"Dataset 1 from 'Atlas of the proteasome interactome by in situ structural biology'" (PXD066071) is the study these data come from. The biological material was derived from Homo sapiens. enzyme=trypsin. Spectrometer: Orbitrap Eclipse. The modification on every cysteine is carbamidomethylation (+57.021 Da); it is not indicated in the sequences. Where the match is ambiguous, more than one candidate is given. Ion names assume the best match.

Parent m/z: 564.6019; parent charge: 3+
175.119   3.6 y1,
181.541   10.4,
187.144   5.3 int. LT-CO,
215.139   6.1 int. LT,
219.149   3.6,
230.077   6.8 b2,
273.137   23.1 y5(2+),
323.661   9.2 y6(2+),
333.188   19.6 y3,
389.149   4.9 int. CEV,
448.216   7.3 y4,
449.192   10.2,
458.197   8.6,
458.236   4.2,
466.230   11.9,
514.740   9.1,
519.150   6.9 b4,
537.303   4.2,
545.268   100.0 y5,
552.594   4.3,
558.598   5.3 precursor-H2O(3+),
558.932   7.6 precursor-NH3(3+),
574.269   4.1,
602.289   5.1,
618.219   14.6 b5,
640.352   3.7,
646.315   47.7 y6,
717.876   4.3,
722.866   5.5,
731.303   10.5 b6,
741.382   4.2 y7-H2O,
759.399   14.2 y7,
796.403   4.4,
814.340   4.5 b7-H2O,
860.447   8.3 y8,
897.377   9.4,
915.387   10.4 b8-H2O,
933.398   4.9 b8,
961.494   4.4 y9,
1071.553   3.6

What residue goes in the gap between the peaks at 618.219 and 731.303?
The observed gap, 113.084, agrees with the residue mass of leucine or isoleucine (L/I), 113.084.

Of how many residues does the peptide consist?
15 residues long.

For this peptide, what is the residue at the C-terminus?
Arginine (R).

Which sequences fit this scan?
- NDCEVLTTLTPDTGR: 0.99

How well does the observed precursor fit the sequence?
Using the theoretical m/z of 564.6017, one obtains an error of +0.4 ppm.